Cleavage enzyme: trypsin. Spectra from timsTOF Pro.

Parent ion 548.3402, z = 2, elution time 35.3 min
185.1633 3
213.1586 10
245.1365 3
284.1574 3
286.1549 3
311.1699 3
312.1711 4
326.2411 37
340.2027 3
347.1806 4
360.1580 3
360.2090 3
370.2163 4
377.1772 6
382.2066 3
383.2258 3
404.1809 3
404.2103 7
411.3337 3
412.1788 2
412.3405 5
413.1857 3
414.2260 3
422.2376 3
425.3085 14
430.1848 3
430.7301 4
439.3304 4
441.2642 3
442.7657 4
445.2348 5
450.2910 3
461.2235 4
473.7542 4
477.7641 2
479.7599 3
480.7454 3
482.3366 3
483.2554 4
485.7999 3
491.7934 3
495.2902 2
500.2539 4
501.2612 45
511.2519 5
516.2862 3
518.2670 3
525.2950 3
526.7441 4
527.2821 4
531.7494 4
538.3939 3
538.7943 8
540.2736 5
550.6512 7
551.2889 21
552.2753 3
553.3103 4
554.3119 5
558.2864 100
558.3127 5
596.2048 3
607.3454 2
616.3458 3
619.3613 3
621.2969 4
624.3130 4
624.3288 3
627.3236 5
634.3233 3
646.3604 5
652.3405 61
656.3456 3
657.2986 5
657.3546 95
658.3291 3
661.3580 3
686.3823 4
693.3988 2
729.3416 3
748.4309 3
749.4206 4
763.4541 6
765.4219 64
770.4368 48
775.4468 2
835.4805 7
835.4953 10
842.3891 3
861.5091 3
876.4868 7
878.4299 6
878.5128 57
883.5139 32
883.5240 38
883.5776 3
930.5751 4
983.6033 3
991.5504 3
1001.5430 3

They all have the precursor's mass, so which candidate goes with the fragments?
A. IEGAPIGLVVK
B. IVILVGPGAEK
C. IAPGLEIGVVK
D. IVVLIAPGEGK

Choice B (IVILVGPGAEK). Totals of matched b and y ions: 1 for A, 11 for B, 1 for C and 6 for D.

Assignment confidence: firm
Peak labels:
185.1633 a2
213.1586 b2
311.1699 VGPG internal
326.2411 b3
404.2103 y4
411.3337 a4
425.3085 VILV internal
439.3304 b4
483.2554 y5-H2O
491.7934 y10(2+)
501.2612 y5
538.3939 b5
540.2736 y6-H2O
558.2864 y6
657.3546 y7
770.4368 y8
883.5240 y9